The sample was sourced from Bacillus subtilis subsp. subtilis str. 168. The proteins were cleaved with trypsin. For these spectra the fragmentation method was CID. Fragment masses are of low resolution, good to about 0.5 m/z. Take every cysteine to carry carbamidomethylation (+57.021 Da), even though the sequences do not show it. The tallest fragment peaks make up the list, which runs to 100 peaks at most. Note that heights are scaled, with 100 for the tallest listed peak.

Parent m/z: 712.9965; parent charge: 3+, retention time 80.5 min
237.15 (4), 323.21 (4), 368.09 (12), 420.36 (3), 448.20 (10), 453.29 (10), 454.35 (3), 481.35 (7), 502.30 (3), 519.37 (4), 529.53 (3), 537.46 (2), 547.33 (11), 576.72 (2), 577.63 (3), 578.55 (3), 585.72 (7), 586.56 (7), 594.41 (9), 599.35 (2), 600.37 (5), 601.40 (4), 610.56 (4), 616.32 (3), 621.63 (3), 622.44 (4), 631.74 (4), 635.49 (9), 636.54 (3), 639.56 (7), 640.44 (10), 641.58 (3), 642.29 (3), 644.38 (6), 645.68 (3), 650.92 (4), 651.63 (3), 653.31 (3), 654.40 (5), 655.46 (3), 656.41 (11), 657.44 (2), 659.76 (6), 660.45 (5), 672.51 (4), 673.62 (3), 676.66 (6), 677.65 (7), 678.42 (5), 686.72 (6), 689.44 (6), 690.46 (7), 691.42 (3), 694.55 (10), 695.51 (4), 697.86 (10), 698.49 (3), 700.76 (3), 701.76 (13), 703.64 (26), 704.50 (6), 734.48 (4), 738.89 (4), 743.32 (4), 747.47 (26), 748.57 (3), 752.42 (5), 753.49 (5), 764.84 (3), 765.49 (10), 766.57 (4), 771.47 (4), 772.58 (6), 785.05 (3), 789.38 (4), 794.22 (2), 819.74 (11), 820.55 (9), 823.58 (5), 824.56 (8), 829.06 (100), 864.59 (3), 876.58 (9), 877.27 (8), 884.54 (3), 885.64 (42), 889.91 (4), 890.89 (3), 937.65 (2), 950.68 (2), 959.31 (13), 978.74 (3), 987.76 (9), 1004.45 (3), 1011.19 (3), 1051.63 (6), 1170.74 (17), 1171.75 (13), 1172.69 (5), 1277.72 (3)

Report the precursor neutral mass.
2135.968 Da, i.e. (m/z − 1.00728) × 3.

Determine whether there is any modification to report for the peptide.
No modification to report.

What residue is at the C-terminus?
The residue is arginine (R).

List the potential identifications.
YGFIYVDRDNEGNGTFNR
ID confidence: 99%

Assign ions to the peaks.
- y4, 537.46
- y5, 594.41
- y7, 765.49
- y8^2, 448.20
- y11^2, 640.44
- y12^2, 697.86
- y14^2, 829.06
- y15^2, 885.64
- y16^2, 959.31
- y17^2, 987.76
- b3, 368.09
- b4, 481.35
- b5, 644.38
- b6, 743.32
- y4-18, 519.37
- y6-18, 690.46
- a4, 453.29
- y13^2 or y7-18, 747.47
- y15-18^2 or y8-18, 876.58
- y7 iso1, 766.57